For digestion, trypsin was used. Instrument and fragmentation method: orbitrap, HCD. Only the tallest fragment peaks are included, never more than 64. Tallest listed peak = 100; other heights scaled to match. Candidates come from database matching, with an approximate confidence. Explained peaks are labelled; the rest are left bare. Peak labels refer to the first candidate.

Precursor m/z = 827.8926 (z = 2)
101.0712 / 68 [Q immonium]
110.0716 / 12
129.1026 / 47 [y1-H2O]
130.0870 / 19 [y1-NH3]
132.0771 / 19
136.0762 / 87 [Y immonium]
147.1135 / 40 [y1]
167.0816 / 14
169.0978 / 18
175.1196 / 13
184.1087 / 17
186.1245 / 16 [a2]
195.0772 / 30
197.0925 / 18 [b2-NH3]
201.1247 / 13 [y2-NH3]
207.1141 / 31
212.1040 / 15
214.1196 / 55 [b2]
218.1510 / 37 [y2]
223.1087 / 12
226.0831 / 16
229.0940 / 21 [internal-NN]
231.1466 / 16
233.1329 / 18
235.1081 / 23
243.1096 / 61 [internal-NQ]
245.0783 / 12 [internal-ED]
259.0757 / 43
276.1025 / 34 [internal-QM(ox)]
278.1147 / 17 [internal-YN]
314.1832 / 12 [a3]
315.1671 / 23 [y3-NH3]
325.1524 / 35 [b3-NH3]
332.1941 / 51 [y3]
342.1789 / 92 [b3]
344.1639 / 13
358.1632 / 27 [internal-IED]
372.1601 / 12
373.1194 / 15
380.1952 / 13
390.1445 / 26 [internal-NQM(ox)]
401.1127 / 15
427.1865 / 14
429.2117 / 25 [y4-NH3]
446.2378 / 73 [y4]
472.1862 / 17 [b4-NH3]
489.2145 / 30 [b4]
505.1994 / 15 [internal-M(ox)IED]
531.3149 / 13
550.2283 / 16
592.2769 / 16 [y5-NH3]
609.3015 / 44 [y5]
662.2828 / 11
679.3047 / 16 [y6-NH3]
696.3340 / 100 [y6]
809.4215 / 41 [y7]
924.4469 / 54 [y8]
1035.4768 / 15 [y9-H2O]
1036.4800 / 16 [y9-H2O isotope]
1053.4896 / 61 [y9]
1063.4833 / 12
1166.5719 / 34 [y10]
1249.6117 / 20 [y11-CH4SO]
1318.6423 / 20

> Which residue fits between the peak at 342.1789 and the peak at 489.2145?
The gap is 147.0356, which matches methionine (M) with oxidation, residue mass 147.0354.

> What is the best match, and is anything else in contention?
VNQM(ox)IEDISYNNAK (confidence 0.99)

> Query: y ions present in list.
y1, y2, y3, y4, y5, y6, y7, y8, y9 and y10.

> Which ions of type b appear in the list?
b2, b3 and b4.

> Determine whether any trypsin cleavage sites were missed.
No.